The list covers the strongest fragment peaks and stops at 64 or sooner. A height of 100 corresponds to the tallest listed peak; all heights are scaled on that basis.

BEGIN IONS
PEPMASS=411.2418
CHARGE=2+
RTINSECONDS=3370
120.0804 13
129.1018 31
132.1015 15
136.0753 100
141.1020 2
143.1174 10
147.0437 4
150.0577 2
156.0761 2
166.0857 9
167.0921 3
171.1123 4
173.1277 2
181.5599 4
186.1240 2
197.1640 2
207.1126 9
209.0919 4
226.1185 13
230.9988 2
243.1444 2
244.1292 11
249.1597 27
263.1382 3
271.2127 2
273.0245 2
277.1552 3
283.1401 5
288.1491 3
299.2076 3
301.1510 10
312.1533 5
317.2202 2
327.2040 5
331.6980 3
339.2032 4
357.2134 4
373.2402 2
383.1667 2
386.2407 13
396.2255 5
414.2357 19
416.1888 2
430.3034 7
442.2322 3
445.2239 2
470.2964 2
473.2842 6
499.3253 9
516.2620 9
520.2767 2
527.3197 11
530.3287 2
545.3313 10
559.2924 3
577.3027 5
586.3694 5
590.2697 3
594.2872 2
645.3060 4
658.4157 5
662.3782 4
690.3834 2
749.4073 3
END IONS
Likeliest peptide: YLDKGIL
How sure: 90%
Alternatives: LYDKGLL [10%]
The fragments do not clearly separate these candidates.
Modifications: none
Calculated mass: 820.4695 Da
Error: -0.5 ppm
Organism: Homo sapiens
Observed mass: 820.469 Da
Fragment ions under the best match:
136.08: imm(Y)
249.16: a2+
414.24: LDKG internal
132.10: y1+
244.13: DK internal
527.32: y5-H2O+
143.12: GI-CO internal
545.33: y5+
301.15: DKG internal
430.30: y4+
577.30: b5+
658.42: y6+
357.21: LDK internal
171.11: GI internal
299.21: KGI internal
559.29: b5-H2O+
277.16: b2+
690.38: b6+
520.28: b4+
186.12: KG internal

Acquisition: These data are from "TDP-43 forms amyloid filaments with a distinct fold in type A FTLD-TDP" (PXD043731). Organism of origin: Homo sapiens. Digestion: chymotrypsin. Tandem mass spectra were obtained on Orbitrap Eclipse by means of HCD fragmentation.